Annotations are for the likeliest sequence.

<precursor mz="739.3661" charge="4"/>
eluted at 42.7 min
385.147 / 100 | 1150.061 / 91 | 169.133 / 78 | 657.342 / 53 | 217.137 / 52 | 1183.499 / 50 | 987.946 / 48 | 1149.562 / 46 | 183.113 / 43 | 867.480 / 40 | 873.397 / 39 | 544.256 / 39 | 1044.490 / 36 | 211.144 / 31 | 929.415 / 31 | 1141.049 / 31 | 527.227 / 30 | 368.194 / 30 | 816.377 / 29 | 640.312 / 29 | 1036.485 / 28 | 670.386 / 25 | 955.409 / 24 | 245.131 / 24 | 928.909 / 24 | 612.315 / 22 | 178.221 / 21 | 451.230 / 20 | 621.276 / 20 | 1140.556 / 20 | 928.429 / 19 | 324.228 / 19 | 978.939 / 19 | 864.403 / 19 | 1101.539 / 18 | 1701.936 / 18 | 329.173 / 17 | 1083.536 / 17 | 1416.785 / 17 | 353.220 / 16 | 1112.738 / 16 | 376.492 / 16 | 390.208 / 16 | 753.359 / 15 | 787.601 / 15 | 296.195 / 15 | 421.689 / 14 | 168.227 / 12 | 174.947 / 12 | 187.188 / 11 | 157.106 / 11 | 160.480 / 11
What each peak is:
385.147,y3 +HND
621.276,y5 +HV
816.377,y13^2
873.397,y14^2 +N
987.946,y16^2 +TQ
1044.490,y17^2 +I
1149.562,y19^2 +PL
245.131,b2 +IM
544.256,b6
657.342,b7 +L
867.480,b9 +PL
928.429,y15-H2O^2
928.909,y15-NH3^2
978.939,y16-H2O^2
1140.556,y19-H2O^2
1141.049,y19-NH3^2
527.227,b6-NH3
640.312,b7-NH3
217.137,a2
211.144,int. LP
324.228,int. LPL
451.230,int. VDHV
929.415,y15-NH3^2 isotope
1150.061,y19^2 isotope
Rank 1: IMGGANLPLITQNFNTMFRVDHVHND (probable, 90%)
Mods: none; Calculated mass: 2953.4327 Da; Precursor error: +0.9 ppm; Backbone bonds with an ion: 9 of 25; Protein: Hypothetical lipoprotein (Fjoh_5006, A5F9W8); Residues: 241-266; Neutral mass: 2953.435 Da

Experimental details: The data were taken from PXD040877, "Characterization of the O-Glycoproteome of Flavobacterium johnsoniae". The sample derives from Flavobacterium johnsoniae UW101. Conditions of this sample: strain: UW101; extract: SDS-PAGE gel bands, trypsin digest. Protein digestion was performed with trypsin. Spectrometer: Orbitrap Fusion Lumos.